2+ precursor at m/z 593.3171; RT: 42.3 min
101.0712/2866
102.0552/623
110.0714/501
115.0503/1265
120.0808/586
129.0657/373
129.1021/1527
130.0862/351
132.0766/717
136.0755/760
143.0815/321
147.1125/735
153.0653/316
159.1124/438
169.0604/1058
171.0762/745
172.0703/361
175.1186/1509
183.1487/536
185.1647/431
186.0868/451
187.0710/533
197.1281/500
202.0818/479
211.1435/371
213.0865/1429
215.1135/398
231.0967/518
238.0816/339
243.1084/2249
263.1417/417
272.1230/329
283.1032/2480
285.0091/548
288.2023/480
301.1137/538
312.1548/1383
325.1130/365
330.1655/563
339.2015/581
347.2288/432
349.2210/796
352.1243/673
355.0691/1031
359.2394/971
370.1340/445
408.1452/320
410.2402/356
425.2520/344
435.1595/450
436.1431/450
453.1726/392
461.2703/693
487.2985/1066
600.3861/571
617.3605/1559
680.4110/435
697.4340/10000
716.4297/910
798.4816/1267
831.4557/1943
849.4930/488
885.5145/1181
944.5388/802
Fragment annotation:
175.1186  y1
288.2023  y2
359.2394  y3
487.2985  y4
600.3861  y5
697.4340  y6
349.2210  y6++
798.4816  y7
885.5145  y8
187.0710  b2
301.1137  b3
680.4110  y6-NH3
169.0604  b2-H2O
283.1032  b3-H2O
370.1340  b4-H2O
102.0552  a1
172.0703  int. GN
183.1487  int. PL-CO
202.0818  int. NS
211.1435  int. PL
339.2015  int. PLQ
410.2402  int. PLQA
101.0712  immonium Q
Putative peptide: EGNSTPLQALR
Confidence in the match: 0.99
Modifications: none | Chemical formula: C49H84N16O18 | Calculated monoisotopic mass: 1184.6149 Da | Precursor mass error: +4.0 ppm | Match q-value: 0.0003 | Protein match: Coatomer subunit epsilon (epsilonCOP, Q9Y0Y5) | Taxon: Drosophila melanogaster

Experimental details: Organism(s): Drosophila melanogaster. Cleavage enzyme: trypsin. Spectra were recorded on Q Exactive using HCD fragmentation.